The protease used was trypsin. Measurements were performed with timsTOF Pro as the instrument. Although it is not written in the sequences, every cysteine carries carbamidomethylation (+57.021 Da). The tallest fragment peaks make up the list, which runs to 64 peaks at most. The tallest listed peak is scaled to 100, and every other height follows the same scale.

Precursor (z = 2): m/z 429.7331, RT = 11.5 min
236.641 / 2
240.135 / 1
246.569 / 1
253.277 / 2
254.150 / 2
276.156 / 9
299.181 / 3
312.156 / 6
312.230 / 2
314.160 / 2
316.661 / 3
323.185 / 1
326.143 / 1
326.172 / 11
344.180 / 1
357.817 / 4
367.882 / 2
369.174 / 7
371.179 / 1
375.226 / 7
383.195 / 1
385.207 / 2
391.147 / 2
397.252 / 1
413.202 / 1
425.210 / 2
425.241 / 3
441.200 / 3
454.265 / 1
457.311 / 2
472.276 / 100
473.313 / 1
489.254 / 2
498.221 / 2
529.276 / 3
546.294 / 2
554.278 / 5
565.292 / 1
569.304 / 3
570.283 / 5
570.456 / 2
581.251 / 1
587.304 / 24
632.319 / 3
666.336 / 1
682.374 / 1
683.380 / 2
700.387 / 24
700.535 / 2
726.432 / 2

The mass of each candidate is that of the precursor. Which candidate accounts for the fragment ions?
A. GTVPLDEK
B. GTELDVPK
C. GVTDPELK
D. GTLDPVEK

Candidate D, GTLDPVEK.

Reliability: 99%
Peak labels: y4^2 = 236.641; b3-H2O = 254.150; y2 = 276.156; DPV internal = 312.156; LDP internal = 326.172; b4-H2O = 369.174; y3 = 375.226; LDPV internal = 425.241; DPVE internal = 441.200; y4-H2O = 454.265; y4 = 472.276; b6-H2O = 565.292; y5-NH3 = 570.283; y5 = 587.304; y6-H2O = 682.374; y6 = 700.387